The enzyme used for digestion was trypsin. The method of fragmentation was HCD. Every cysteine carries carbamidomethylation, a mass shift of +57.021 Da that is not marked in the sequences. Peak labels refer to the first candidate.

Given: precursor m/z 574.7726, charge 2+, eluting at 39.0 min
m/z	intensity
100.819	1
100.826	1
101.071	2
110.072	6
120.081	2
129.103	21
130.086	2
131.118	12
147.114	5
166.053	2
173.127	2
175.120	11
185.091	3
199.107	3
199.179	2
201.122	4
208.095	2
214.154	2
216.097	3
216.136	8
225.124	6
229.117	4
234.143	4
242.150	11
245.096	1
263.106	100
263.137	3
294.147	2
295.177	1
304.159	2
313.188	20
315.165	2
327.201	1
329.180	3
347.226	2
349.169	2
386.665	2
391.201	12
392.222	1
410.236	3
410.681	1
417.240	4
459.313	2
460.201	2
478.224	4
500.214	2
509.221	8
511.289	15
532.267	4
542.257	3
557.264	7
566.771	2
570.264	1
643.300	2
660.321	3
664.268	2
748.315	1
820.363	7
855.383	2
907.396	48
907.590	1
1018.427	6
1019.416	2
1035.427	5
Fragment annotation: 175.120 = y1 +R, 304.159 = y2 +E, 417.240 = y3 +L, 532.267 = y4 +D, 660.321 = y5 +Q, 820.363 = y6 +C, 410.681 = y6++, 907.396 = y7 +S, 1035.427 = y8 +Q, 242.150 = b2 +IQ, 329.180 = b3 +S, 643.300 = y5-NH3, 1018.427 = y8-NH3, 509.221 = y8-H2O++, 225.124 = b2-NH3, 214.154 = a2, 101.071 = immonium Q
Call: IQSCQDLER (0.99)
Mods: only the fixed ones
Formula: C45H77N15O18S
Theoretical neutral mass: 1147.5292 Da
Backbone bonds with an ion: 8 of 8
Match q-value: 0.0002